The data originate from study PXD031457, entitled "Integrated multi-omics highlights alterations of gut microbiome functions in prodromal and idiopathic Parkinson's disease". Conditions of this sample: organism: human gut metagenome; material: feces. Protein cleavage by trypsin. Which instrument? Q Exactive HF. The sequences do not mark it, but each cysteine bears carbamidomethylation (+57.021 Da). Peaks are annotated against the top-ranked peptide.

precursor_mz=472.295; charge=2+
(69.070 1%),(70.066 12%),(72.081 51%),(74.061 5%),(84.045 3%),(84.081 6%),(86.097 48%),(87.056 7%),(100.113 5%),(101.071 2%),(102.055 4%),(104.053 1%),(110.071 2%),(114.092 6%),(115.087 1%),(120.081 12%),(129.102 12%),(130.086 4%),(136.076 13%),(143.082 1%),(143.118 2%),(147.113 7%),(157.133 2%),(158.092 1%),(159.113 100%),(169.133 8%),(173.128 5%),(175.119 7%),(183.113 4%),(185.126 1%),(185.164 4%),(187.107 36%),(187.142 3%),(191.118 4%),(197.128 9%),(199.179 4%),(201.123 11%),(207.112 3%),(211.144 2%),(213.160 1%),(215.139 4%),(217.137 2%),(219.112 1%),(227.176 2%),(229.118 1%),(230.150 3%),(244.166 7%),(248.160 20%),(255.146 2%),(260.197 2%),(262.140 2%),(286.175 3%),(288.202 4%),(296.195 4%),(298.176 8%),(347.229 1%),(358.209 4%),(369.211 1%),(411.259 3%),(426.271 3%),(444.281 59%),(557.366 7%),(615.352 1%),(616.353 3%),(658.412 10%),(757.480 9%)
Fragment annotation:
  147.113 y1 +K
  248.160 y2 +T
  347.229 y3 +V
  444.281 y4 +P
  557.366 y5 +I
  658.412 y6 +T
  757.480 y7 +V
  187.107 b2 +SV
  286.175 b3 +V
  129.102 y1-H2O
  130.086 y1-NH3
  230.150 y2-H2O
  426.271 y4-H2O
  369.211 b4-H2O
  159.113 a2
  169.133 internal-PV-CO
  173.128 internal-VT-CO
  183.113 internal-VT-H2O
  187.142 internal-TI-CO
  197.128 internal-PV
  201.123 internal-VT
  211.144 internal-IP
  215.139 internal-TI
  298.176 internal-PVT
  411.259 internal-VTIP
  70.066 immonium P
  72.081 immonium V
  74.061 immonium T
  84.081 immonium K-NH3
  86.097 immonium L/I
Top hit: SVVTIPVTK (secure, 99%)
Mods: none
Formula: C43H78N10O13
Matched intensity: 79%
Bonds covered: 7 of 8
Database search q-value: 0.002
Peptide ends: one end was not made by the enzyme
Residues the ladder does not order: S1-V2